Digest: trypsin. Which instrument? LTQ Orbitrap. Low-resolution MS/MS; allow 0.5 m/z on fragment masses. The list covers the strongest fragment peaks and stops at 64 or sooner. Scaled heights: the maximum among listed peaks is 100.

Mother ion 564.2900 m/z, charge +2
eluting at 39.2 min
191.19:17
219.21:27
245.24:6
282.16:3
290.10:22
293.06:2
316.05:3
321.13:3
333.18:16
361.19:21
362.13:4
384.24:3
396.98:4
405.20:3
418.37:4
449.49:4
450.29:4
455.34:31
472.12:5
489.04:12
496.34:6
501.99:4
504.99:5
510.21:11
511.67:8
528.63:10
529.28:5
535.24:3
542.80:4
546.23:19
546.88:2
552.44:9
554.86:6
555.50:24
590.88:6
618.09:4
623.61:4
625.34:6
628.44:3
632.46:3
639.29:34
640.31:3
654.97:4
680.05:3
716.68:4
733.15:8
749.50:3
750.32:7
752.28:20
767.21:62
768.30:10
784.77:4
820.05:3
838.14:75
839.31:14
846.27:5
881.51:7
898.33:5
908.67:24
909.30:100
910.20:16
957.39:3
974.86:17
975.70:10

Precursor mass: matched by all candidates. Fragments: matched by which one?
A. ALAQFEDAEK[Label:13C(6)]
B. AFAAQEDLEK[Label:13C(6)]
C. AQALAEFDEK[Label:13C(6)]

Final answer: B, AFAAQEDLEK[Label:13C(6)].

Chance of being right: 0.99
Peak annotations:
909.30  y8
838.14  y7
767.21  y6
639.29  y5
455.34  y8^2+
219.21  b2
555.50  parent-18^2+
290.10  b3
361.19  b4
191.19  a2
910.20  y8 iso1
333.18  a4
839.31  y7 iso1
489.04  b5
510.21  y4
768.30  y6 iso1
528.63  y9^2+
733.15  b7
750.32  y6-17
472.12  b5-17
846.27  b8
618.09  b6
362.13  b4 iso1
282.16  y2
640.31  y5 iso1
957.39  b9-18